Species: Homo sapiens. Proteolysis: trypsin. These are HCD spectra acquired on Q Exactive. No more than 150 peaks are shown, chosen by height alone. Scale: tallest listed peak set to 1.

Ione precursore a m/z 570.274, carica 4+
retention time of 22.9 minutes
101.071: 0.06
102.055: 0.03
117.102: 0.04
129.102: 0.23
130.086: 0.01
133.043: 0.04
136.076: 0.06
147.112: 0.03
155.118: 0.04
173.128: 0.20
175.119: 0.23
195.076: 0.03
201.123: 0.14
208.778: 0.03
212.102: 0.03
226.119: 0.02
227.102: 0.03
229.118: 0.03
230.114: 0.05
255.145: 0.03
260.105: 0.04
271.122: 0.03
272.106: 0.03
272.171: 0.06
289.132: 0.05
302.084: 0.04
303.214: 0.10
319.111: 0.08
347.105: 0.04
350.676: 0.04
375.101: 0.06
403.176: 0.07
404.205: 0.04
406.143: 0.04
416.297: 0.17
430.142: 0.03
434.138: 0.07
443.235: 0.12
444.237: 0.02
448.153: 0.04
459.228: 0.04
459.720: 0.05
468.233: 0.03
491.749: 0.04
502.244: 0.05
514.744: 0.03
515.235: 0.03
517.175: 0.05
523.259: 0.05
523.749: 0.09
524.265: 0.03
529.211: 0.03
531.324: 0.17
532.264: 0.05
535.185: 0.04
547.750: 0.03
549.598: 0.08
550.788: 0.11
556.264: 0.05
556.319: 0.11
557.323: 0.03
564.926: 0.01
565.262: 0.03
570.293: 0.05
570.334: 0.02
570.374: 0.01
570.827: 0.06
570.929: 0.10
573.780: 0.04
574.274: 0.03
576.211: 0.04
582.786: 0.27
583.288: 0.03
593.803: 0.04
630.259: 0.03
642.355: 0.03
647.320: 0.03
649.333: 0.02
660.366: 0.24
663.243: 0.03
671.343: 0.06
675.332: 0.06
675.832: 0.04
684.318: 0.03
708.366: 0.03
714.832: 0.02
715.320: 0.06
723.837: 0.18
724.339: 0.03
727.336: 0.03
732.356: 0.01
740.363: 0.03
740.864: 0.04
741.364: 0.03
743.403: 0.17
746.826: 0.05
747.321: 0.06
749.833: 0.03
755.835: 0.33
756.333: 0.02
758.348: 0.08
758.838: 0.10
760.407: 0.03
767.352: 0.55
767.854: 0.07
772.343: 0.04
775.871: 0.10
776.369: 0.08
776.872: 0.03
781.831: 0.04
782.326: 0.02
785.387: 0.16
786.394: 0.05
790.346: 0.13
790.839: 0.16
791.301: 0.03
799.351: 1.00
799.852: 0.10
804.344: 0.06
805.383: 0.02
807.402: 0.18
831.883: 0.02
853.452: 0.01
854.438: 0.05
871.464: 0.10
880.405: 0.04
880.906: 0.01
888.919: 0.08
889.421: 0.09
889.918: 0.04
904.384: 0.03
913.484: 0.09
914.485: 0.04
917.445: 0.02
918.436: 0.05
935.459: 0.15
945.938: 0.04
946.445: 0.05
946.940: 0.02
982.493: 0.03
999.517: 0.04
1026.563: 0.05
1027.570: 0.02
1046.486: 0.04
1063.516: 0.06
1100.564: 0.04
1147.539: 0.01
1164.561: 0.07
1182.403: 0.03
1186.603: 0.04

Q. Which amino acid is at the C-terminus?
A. R (arginine).

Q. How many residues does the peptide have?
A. The peptide is 19 residues long.

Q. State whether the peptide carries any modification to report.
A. Yes, report carbamidomethylation on C2 and carbamidomethylation on C10.

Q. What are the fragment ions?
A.
175.119 → y1 +R
272.171 → y2 +P
443.235 → y4 +GN
556.319 → y5 +L
671.343 → y6 +D
785.387 → y7 +N
913.484 → y8 +K
1026.563 → y9 +L
1186.603 → y10 +C[Carbamidomethyl]
593.803 → y10^2+
675.332 → y11^2+ +Y
732.356 → y12^2+ +N
775.871 → y13^2+ +S
888.919 → y15^2+ +PE
945.938 → y16^2+ +N
260.105 → b2 +VC[Carbamidomethyl]
502.244 → b4 +KN
255.145 → y2-17
723.837 → y12-17^2+
767.352 → y13-17^2+
831.883 → y14-17^2+
880.405 → y15-17^2+
403.176 → int(C[Carbamidomethyl]KN)
102.055 → imm E
133.043 → imm C(cam)
136.076 → imm Y
444.237 → y4 M+1
557.323 → y5 M+1
675.832 → y11^2+ M+1
724.339 → y12-17^2+ M+1
767.854 → y13-17^2+ M+1
776.369 → y13^2+ M+1
776.872 → y13^2+ M+2
786.394 → y7 M+1
880.906 → y15-17^2+ M+1
889.421 → y15^2+ M+1
889.918 → y15^2+ M+2
914.485 → y8 M+1
946.445 → y16^2+ M+1
946.940 → y16^2+ M+2
1027.570 → y9 M+1

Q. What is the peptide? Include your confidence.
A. VC[Carbamidomethyl]KNPESNYC[Carbamidomethyl]LKNDLGNPR [high]